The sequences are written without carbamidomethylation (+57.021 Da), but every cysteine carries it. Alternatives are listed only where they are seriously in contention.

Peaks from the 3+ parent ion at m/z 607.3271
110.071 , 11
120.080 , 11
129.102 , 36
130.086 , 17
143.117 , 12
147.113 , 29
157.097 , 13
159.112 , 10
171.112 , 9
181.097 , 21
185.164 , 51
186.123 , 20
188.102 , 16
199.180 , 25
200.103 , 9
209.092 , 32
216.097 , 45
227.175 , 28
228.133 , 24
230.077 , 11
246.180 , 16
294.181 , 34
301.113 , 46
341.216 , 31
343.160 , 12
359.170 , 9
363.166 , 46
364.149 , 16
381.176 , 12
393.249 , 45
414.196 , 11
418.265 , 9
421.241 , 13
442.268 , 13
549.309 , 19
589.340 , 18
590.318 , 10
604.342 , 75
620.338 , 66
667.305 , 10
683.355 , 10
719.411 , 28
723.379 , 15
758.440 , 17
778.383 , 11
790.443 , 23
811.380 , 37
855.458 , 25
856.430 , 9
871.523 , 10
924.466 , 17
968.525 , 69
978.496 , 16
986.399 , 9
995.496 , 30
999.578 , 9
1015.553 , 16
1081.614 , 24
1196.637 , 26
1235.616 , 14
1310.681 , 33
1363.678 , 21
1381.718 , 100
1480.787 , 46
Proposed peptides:
1) EPLVANDILNHPNFVK | secure
Mods: none | Chemical formula: C83H130N22O24 | Mass error: -1.8 ppm | Cleavages seen: 10 of 15 | Measured neutral mass: 1818.959 Da
Marked peaks:
110.071 , 11 = imm(H)
120.080 , 11 = imm(F)
129.102 , 36 = y1-H2O
130.086 , 17 = y1-NH3
143.117 , 12 = ?
147.113 , 29 = y1
157.097 , 13 = ?
159.112 , 10 = ?
171.112 , 9 = ?
181.097 , 21 = ?
185.164 , 51 = ?
186.123 , 20 = ?
188.102 , 16 = ?
199.180 , 25 = ?
200.103 , 9 = ?
209.092 , 32 = b2-H2O
216.097 , 45 = ?
227.175 , 28 = ?
228.133 , 24 = ?
230.077 , 11 = ?
246.180 , 16 = y2
294.181 , 34 = ?
301.113 , 46 = internal-AND
341.216 , 31 = internal-ILN
343.160 , 12 = internal-NDI
359.170 , 9 = internal-PNF
363.166 , 46 = ?
364.149 , 16 = ?
381.176 , 12 = ?
393.249 , 45 = y3
414.196 , 11 = internal-ANDI
418.265 , 9 = ?
421.241 , 13 = b4-H2O
442.268 , 13 = ?
549.309 , 19 = ?
589.340 , 18 = ?
590.318 , 10 = ?
604.342 , 75 = y5
620.338 , 66 = ?
667.305 , 10 = ?
683.355 , 10 = ?
719.411 , 28 = ?
723.379 , 15 = ?
758.440 , 17 = ?
778.383 , 11 = ?
790.443 , 23 = ?
811.380 , 37 = ?
855.458 , 25 = ?
856.430 , 9 = ?
871.523 , 10 = ?
924.466 , 17 = ?
968.525 , 69 = y8
978.496 , 16 = ?
986.399 , 9 = ?
995.496 , 30 = ?
999.578 , 9 = ?
1015.553 , 16 = ?
1081.614 , 24 = y9
1196.637 , 26 = y10
1235.616 , 14 = ?
1310.681 , 33 = y11
1363.678 , 21 = ?
1381.718 , 100 = y12
1480.787 , 46 = y13

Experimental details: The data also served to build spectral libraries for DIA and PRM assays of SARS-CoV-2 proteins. Digestion was done with trypsin. Tandem mass spectra were obtained on Orbitrap Fusion Lumos.